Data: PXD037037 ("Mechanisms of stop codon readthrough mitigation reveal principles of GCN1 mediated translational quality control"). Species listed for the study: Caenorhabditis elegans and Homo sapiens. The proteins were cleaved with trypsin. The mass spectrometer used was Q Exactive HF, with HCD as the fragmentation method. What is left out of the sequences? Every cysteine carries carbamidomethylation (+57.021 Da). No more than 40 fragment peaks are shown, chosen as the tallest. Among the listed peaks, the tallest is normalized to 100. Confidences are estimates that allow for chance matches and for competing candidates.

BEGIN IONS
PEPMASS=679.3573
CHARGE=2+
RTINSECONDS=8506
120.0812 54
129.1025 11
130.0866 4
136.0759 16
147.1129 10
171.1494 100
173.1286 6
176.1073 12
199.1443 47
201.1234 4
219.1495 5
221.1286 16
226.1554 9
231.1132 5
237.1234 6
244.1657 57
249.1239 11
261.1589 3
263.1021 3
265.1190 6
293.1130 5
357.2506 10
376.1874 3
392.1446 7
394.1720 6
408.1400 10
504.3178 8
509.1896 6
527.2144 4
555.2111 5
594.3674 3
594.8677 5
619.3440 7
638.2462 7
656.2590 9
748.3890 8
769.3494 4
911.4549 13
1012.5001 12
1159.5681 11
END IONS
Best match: VVFTYEDFLPK, 0.99
Modified residues: none
Formula: C67H96N12O18
Mass error: +2.6 ppm
Intensity explained: 88%
Bonds covered: 9 of 10
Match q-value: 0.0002
Taxon: Caenorhabditis elegans
Order not shown by the fragments: none
Annotated peaks: 120.08 = imm F; 129.10 = y1-H2O; 130.09 = y1-NH3; 136.08 = imm Y; 147.11 = y1; 171.15 = a2; 199.14 = b2; 221.13 = int. FT-CO; 226.16 = y2-H2O; 231.11 = int. FT-H2O; 237.12 = int. TY-CO; 244.17 = y2; 249.12 = int. FT; 261.16 = int. FL; 263.10 = int. DF; 265.12 = int. TY; 293.11 = int. YE; 357.25 = y3; 376.19 = int. DFL; 392.14 = int. EDF; 408.14 = int. YED; 504.32 = y4; 509.19 = int. TYED; 555.21 = int. YEDF; 619.34 = y5; 748.39 = y6; 911.45 = y7; 1012.50 = y8; 1159.57 = y9